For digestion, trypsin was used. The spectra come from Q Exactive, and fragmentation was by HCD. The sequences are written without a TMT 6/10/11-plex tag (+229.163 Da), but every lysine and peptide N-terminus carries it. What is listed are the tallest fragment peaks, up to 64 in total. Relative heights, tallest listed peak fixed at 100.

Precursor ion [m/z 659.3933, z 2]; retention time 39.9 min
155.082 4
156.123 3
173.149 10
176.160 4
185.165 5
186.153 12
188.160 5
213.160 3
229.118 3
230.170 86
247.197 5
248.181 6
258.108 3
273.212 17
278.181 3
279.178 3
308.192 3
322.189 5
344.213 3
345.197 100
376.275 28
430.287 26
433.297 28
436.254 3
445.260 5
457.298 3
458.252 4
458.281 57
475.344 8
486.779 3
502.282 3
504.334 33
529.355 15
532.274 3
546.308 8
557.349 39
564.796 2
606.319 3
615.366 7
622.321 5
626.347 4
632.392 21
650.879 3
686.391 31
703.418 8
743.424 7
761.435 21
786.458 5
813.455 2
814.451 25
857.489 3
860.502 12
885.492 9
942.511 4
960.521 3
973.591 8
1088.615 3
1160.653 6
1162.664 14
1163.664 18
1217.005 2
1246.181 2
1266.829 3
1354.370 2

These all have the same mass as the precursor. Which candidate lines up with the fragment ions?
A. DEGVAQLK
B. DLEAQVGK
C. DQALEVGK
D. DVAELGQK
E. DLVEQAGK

DLVEQAGK, candidate E.

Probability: 99%
Matched peaks: 376.275: y1, 433.297: y2, 504.334: y3, 632.392: y4, 761.435: y5, 860.502: y6, 973.591: y7, 345.197: b1, 458.281: b2, 557.349: b3, 686.391: b4, 814.451: b5, 885.492: b6, 942.511: b7, 615.366: y4-NH3, 743.424: y5-H2O, 430.287: a2, 529.355: a3, 786.458: a5, 857.489: a6, 650.879: precursor-NH3²⁺, 185.165: internal-LV-CO, 213.160: internal-LV, 229.118: internal-VE, 258.108: internal-EQ, 230.170: cleaved tag